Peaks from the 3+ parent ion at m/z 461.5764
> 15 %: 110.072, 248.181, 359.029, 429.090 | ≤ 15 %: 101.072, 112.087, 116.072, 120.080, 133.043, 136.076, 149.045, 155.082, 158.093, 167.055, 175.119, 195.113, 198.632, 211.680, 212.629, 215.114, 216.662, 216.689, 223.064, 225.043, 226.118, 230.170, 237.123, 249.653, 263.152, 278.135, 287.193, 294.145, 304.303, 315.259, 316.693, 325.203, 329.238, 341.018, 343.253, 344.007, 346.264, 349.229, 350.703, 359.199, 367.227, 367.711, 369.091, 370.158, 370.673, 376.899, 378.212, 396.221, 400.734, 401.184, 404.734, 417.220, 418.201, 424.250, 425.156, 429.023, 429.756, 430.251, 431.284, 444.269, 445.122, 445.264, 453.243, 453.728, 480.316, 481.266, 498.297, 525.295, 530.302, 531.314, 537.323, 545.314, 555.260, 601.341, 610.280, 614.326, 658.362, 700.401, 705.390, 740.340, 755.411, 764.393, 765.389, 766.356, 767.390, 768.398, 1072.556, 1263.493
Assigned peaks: 175.119 y1 | 418.201 y4 | 555.260 y5 | 278.135 y5^2+ | 740.340 y7 | 370.673 y7^2+ | 343.253 b1 | 480.316 b2 | 700.401 b4 | 350.703 b4^2+ | 158.093 y1-NH3 | 401.184 y4-NH3 | 315.259 a1 | 101.072 immonium Q | 110.072 immonium H | 112.087 immonium R-NH3 | 136.076 immonium Y | 230.170 cleaved tag
Ranking:
1. (tmt)-LHYGQHGGER, probability 0.75
Neutral mass: 1381.707 Da

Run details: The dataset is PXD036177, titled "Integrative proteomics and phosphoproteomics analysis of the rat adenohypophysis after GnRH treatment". Derived from Rattus norvegicus. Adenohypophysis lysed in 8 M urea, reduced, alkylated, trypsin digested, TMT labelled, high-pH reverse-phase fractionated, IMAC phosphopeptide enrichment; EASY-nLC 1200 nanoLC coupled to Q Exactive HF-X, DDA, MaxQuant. Sample details: material: adenohypophysis; multiplexed conditions: negative control and GnRH (gonadorelin) treated. Digestion enzyme: trypsin. Precursor fragmentation: HCD.